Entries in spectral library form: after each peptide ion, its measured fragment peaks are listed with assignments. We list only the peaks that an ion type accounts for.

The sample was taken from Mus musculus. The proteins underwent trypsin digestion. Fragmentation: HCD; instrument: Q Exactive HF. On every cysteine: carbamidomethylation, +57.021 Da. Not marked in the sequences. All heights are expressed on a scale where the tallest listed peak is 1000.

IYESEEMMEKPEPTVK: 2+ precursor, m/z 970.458
129.102 1000 <y1-H2O>
130.086 334 <y1-NH3>
136.076 575 <imm. Y>
147.113 591 <y1>
246.181 232 <y2>
249.160 876 <a2>
277.156 640 <b2>
346.123 159 <int. ESE>
406.204 355 <b3>
444.282 784 <y4>
670.378 994 <y6>
751.303 203 <b6>
759.359 194 <y13-NH3 2+>
767.863 313 <y13 2+>
798.478 440 <y7>
832.375 222 <y14 2+>
910.498 383 <y8-NH3>
913.920 267 <y15 2+>
927.519 352 <y8>
961.443 185 <precursor-H2O 2+>
1058.554 391 <y9>
1189.594 355 <y10>
1318.652 333 <y11>
1447.663 155 <y12>
1534.724 264 <y13>
Confidence in the match: 0.99

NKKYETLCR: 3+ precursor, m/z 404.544
102.055 202 <imm. E>
112.087 119 <imm. R-NH3>
133.043 102 <imm. C(cam)>
136.075 1000 <imm. Y>
158.092 121 <y1-NH3>
175.119 917 <y1>
226.118 81 <b2-NH3>
267.654 66 <b4 2+>
318.122 74 <y2-NH3>
335.148 408 <y2>
448.232 350 <y3>
534.301 272 <b4>
549.282 478 <y4>
678.321 148 <y5>
841.382 202 <y6>
Confidence in the match: 0.98

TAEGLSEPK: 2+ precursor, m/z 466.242
102.055 140 <imm. E>
129.102 1000 <y1-H2O>
130.086 186 <y1-NH3>
145.097 476 <a2>
147.112 289 <y1>
155.081 74 <b2-H2O>
173.092 328 <b2>
226.155 54 <y2-H2O>
244.165 258 <y2>
284.123 68 <b3-H2O>
371.198 39 <y7-H2O 2+>
443.218 43 <y4-NH3>
460.240 60 <y4>
559.270 43 <b6>
630.346 150 <y6>
741.374 39 <y7-H2O>
759.379 179 <y7>
Confidence in the match: 0.99

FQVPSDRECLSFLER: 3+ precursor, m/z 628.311
101.071 83 <imm. Q>
102.055 97 <imm. E>
120.081 937 <imm. F>
173.129 83 <int. LS-CO>
175.119 225 <y1>
183.113 31 <int. LS-H2O>
200.139 39 <int. QV-CO>
201.124 115 <int. LS>
215.139 57 <int. LE-CO>
228.135 32 <int. QV>
243.134 31 <int. LE>
248.139 31 <a2>
259.108 192 <b2-NH3>
276.134 1000 <b2>
375.205 94 <b3>
605.305 81 <y9 2+>
745.849 35 <y12-H2O 2+>
746.354 63 <y12-NH3 2+>
754.861 994 <y12 2+>
804.396 439 <y13 2+>
868.419 58 <y14 2+>
Confidence in the match: 0.99